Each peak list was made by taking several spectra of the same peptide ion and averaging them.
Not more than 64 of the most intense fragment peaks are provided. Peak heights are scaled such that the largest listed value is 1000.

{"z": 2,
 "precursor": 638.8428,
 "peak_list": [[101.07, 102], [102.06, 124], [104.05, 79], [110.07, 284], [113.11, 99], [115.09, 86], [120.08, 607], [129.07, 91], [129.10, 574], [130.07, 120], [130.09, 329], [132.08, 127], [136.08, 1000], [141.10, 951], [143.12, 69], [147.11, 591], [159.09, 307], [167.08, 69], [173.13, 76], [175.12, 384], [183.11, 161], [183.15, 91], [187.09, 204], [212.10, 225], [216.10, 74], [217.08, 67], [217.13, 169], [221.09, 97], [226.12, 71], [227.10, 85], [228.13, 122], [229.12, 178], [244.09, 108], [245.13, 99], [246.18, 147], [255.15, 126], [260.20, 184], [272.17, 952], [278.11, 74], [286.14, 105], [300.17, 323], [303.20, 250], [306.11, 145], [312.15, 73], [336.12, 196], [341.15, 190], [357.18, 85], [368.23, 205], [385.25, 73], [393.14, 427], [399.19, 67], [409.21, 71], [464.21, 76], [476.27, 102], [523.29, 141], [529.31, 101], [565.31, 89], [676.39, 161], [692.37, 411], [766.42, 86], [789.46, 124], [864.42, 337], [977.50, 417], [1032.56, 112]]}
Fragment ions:
- y1 +K, 147.11
- y2 +L, 260.20
- y4 +SE, 476.27
- y6 +SL, 676.39
- y7 +L, 789.46
- y9 +NE, 1032.56
- y10^2 +P, 565.31
- b2 +FP, 245.13
- y1-H2O, 129.10
- y1-NH3, 130.09
- a2, 217.13
- imm. E, 102.06
- imm. F, 120.08
Match: FPNELSLSELK
Probability correct: 99%
Could also be: n/a
Calculated monoisotopic mass: 1275.6711 Da
Bonds covered: 7 of 10
Protein match: Phosphoglucosamine mutase (glmM, P31120)
Location: 166-176
Protein's organism: Escherichia coli
Residues the ladder does not order: N3-E4, S6-L7, S8-E9

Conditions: Material from Escherichia coli was analysed. Ion dissociation was performed by HCD.